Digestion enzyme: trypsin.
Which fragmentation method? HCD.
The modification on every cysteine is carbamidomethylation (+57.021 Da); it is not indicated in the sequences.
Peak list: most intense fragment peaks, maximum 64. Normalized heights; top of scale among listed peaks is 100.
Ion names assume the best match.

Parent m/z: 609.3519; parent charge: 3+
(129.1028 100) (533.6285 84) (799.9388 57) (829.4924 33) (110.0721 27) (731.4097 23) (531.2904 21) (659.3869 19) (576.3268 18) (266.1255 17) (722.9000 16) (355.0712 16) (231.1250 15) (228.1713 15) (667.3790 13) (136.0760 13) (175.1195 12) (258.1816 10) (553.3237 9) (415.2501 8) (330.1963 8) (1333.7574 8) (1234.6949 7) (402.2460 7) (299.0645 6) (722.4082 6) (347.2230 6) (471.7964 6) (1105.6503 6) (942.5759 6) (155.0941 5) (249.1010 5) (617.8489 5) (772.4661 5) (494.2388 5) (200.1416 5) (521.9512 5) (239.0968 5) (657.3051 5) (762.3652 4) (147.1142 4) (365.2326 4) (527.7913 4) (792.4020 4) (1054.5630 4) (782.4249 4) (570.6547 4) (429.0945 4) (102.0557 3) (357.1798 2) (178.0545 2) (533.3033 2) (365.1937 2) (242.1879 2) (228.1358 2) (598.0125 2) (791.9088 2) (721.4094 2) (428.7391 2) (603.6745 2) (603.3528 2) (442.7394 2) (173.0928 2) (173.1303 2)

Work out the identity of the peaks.
175.12 → y(1)
402.25 → y(3)
531.29 → y(4)
659.39 → y(5)
330.20 → y(5)^2
772.47 → y(6)
829.49 → y(7)
415.25 → y(7)^2
942.58 → y(8)
471.80 → y(8)^2
1105.65 → y(9)
553.32 → y(9)^2
1234.69 → y(10)
617.85 → y(10)^2
1333.76 → y(11)
667.38 → y(11)^2
731.41 → y(12)^2
799.94 → y(13)^2
533.63 → y(13)^3
576.33 → y(14)^3
228.17 → b(2)
365.23 → b(3)
721.41 → b(6)
442.74 → b(7)^2
1054.56 → b(9)
527.79 → b(9)^2
722.41 → y(12)-18^2
722.90 → y(12)-17^2
347.22 → b(3)-18
603.35 → p-18^3
603.67 → p-17^3
200.14 → internal-QV-28
228.14 → internal-QV
242.19 → internal-LK
266.13 → internal-HQ
357.18 → internal-QVE
365.19 → internal-HQV
494.24 → internal-HQVE
102.06 → immonium E
110.07 → immonium H
136.08 → immonium Y

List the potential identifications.
1. VKHQVEYLGLKENIR | near certain, 99%